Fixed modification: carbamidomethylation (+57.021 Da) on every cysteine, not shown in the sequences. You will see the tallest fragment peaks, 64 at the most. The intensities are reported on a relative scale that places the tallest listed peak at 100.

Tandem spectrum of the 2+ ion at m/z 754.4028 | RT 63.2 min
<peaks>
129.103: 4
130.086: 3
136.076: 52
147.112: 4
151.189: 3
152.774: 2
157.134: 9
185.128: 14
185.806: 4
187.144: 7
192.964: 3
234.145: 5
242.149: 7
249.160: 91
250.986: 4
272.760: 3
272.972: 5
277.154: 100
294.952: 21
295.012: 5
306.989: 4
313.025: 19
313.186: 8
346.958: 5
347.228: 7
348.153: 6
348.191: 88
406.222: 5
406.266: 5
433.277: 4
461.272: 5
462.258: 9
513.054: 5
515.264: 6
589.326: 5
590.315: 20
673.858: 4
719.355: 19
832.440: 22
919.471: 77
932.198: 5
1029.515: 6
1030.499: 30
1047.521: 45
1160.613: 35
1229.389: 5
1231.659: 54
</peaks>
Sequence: YLALQSLEQDLSK [high, 99%]
Modified residues: none
Formula: C67H110N16O23
Theoretical neutral mass: 1506.7930 Da
Explained intensity: 85%
Bonds covered: 11 of 12
Source protein: Mediator of RNA polymerase II transcription subunit 1 (MED1, Q15648)
Species: Homo sapiens
Measured neutral mass: 1506.791 Da
Ions assigned: y1+ 147.112 | y2+ 234.145 | y3+ 347.228 | y4+ 462.258 | y5+ 590.315 | y6+ 719.355 | y7+ 832.440 | y8+ 919.471 | y9+ 1047.521 | y10+ 1160.613 | y11+ 1231.659 | b2+ 277.154 | b3+ 348.191 | b4+ 461.272 | y1-H2O+ 129.103 | y1-NH3+ 130.086 | y9-NH3+ 1030.499 | y9-H2O++ 515.264 | b9-NH3+ 1029.515 | a2+ 249.160 | a4+ 433.277 | internal LA-CO 157.134 | internal LA 185.128 | internal LQ 242.149 | internal ALQ 313.186 | imm Y 136.076

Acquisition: The sample derives from Homo sapiens. These are HCD spectra.